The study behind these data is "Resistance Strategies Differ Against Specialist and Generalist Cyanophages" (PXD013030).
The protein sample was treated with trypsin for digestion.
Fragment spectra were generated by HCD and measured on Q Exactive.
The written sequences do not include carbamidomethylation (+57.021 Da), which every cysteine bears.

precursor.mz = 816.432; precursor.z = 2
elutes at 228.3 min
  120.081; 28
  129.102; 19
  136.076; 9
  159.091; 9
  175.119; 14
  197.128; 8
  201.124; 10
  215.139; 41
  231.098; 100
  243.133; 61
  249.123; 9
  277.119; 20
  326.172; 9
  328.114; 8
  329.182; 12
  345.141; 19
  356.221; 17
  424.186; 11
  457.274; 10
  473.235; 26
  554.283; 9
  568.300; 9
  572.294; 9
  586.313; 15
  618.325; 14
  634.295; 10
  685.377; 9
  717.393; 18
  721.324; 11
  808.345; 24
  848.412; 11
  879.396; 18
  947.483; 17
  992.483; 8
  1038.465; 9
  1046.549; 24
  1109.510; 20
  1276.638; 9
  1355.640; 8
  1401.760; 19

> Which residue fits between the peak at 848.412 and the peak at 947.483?
The peaks are 99.071 apart, matching valine (V) with residue mass 99.068.

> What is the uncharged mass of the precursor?
Subtract 1.00728 from the m/z and multiply the result by 2: 1630.849 Da.

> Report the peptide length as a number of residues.
The peptide is 14 residues long.

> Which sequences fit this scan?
{"LELTEVVDFLKNPD": "99%"}

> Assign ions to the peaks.
120.081,F immonium
215.139,a2
231.098,y2
243.133,b2
328.114,y3-NH3
345.141,y3
356.221,b3
457.274,b4
473.235,y4
568.300,b5-H2O
586.313,b5
685.377,b6
848.412,y7
947.483,y8
1046.549,b9
1276.638,y11
1401.760,b12

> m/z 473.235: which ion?
The ion y4 accounts for m/z 473.235: the last 4 residues (KNPD), charge 1+.

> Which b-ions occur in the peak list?
b2, b3, b4, b5, b6, b9 and b12.

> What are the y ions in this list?
y2, y3, y4, y7, y8 and y11.

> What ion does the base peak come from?
At m/z 231.098: y2, corresponding to the last 2 residues (PD), charge 1+.